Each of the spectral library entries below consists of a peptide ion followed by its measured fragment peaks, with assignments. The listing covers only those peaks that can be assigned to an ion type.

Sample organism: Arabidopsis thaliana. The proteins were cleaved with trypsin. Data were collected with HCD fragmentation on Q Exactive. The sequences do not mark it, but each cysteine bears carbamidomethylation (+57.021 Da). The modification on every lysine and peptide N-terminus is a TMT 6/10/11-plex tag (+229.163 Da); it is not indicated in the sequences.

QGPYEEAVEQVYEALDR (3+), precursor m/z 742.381
136.078	45	Imm-Y
175.122	48	y1
229.123	20	y4-NH3^2+
230.174	100	tag ion
358.239	14	b1
403.229	19	y3
415.258	28	b2
474.276	26	y4
603.330	13	y5
647.378	12	a4
675.379	48	b4
766.379	50	y6
804.422	56	b5
865.461	33	y7
905.466	13	a6
933.456	59	b6
934.480	31	y16^2+
976.498	15	y8-NH3
993.528	22	y8
1004.517	62	b7
1103.583	18	b8
1122.560	22	y9
1123.578	16	y9 isotope
Conf.: 0.99

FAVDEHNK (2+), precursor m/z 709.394
230.168	100	tag ion
349.246	14	a1
376.275	35	y1
377.234	20	b1
662.369	34	b4
756.417	21	y4
Conf.: 0.99

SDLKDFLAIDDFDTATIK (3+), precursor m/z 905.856
120.083	17	Imm-F
230.174	73	tag ion
376.282	84	y1
377.290	8	y1 isotope
432.238	24	b2
451.796	12	b4^2+
489.372	33	y2
509.311	100	b5^2+
582.848	30	b6^2+
590.421	33	y3
639.392	59	b7^2+
661.454	29	y4
674.910	69	b8^2+
731.455	21	b9^2+
762.507	30	y5
763.498	17	y5 isotope
788.970	24	b10^2+
789.461	32	b10^2+ isotope
846.481	51	b11^2+
877.546	30	y6
977.538	25	b13^2+
1006.581	7	y7-H2O
1017.604	10	b5
1024.613	19	y7
1105.105	7	b16-H2O^2+
1139.633	11	y8
1164.686	13	b6
1254.657	16	y9
1255.680	13	y9 isotope
Conf.: 0.99

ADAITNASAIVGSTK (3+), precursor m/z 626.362
230.169	100	tag ion
270.182	20	internal IVG
376.273	58	y1
477.323	11	y2
487.269	39	b3
564.355	18	y3
600.353	65	b4
621.373	72	y4
683.398	12	b5-H2O
701.407	26	b5
720.446	44	y5
815.449	13	b6
833.533	9	y6
834.529	10	y6 isotope
973.521	16	b8
1026.531	9	b9-H2O
1044.551	19	b9
Conf.: 0.99

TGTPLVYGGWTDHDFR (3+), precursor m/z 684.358
110.073	37	Imm-H
120.082	6	Imm-F
136.077	84	Imm-Y
159.094	33	Imm-W
175.121	15	y1
183.152	4	internal PL-CO
211.146	3	internal PL
221.095	5	internal YG
230.173	14	tag ion
253.096	7	internal DH
287.644	4	y4^2+
322.191	69	y2
331.220	4	b1
388.244	6	b2
437.219	6	y3
461.299	8	a3
469.172	4	internal TDHD
471.282	21	b3-H2O
489.293	85	b3
545.745	4	y9^2+
568.336	4	b4-H2O
574.280	36	y4
671.437	33	a5
689.309	10	y5
699.432	100	b5
770.506	13	a6
790.356	21	y6
798.503	35	b6
976.435	5	y7
1033.464	11	y8
1072.472	4	y9-H2O
1090.485	30	y9
1253.551	22	y10
1352.609	4	y11
Conf.: 0.99